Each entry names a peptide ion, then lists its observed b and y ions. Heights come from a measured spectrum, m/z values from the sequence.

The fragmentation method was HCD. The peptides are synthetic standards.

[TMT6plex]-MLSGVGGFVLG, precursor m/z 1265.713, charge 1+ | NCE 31
- 361.211, 46 <b1>
- 474.295, 54 <b2>
- 561.327, 42 <b3>
- 618.348, 69 <b4>
- 717.417, 82 <b5>
- 774.438, 39 <b6>
- 831.460, 56 <b7>
- 905.509, 1 <y10>
- 978.528, 100 <b8>
- 1077.596, 80 <b9>
- 1190.681, 37 <b10>

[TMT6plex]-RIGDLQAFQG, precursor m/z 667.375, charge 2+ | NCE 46
- 204.098, 8 <y2>
- 386.271, 15 <b1>
- 392.748, 13 <b5++>
- 456.777, 63 <b6++>
- 492.295, 5 <b7++>
- 499.355, 1 <b2>
- 556.377, 8 <b3>
- 671.404, 100 <b4>
- 784.488, 26 <b5>
- 912.546, 22 <b6>
- 983.584, 4 <b7>

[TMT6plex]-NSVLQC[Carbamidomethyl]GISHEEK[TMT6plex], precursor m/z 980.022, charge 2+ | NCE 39
- 344.213, 64 <b1>
- 376.276, 68 <y1>
- 431.245, 100 <b2>
- 505.318, 58 <y2>
- 530.314, 98 <b3>
- 634.361, 56 <y3>
- 643.398, 86 <b4>
- 858.452, 90 <y5>
- 931.487, 30 <b6>
- 988.508, 26 <b7>
- 1028.557, 31 <y7>
- 1188.588, 51 <y8>
- 1429.731, 25 <y10>

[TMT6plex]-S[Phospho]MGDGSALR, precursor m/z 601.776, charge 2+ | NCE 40
- 175.119, 88 <y1>
- 288.203, 5 <y2>
- 359.240, 5 <y3>
- 397.169, 12 <b1>
- 446.272, 4 <y4>
- 503.294, 100 <y5>
- 585.231, 2 <b3>
- 618.321, 5 <y6>
- 675.342, 14 <y7>
- 700.257, 8 <b4>
- 757.279, 4 <b5>
- 806.383, 11 <y8>
- 844.311, 2 <b6>

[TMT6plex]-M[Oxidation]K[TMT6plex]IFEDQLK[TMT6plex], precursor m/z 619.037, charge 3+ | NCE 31
- 376.276, 40 <y1>
- 424.277, 20 <b3++>
- 489.360, 20 <y2>
- 562.333, 20 <b5++>
- 617.418, 100 <y3>
- 619.846, 100 <b6++>
- 683.876, 20 <b7++>
- 732.445, 40 <y4>
- 739.953, 20 <y8++>
- 861.488, 20 <y5>
- 1008.556, 20 <y6>

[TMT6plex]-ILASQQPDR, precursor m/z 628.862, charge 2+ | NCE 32
- 175.119, 100 <y1>
- 343.254, 62 <b1>
- 387.199, 19 <y3>
- 456.338, 35 <b2>
- 515.257, 5 <y4>
- 527.375, 31 <b3>
- 614.407, 15 <b4>
- 643.316, 4 <y5>
- 730.348, 19 <y6>
- 742.466, 29 <b5>
- 801.385, 40 <y7>
- 870.525, 59 <b6>
- 914.469, 92 <y8>
- 1082.604, 57 <b8>

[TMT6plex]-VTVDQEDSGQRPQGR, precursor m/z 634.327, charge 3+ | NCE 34
- 175.119, 32 <y1>
- 229.130, 5 <y4++>
- 232.140, 14 <y2>
- 307.180, 2 <y5++>
- 329.239, 41 <b1>
- 360.199, 5 <y3>
- 399.720, 4 <y7++>
- 430.286, 44 <b2>
- 443.236, 100 <y8++>
- 457.252, 88 <y4>
- 500.750, 10 <y9++>
- 529.355, 35 <b3>
- 613.353, 1 <y5>
- 629.300, 24 <y11++>
- 644.382, 76 <b4>
- 686.814, 2 <y12++>
- 722.865, 2 <b11++>
- 736.348, 2 <y13++>
- 772.440, 16 <b5>
- 786.872, 3 <y14++>
- 863.932, 4 <b14++>
- 885.465, 9 <y8>
- 901.483, 7 <b6>
- 1000.492, 3 <y9>
- 1016.510, 18 <b7>
- 1288.622, 2 <b10>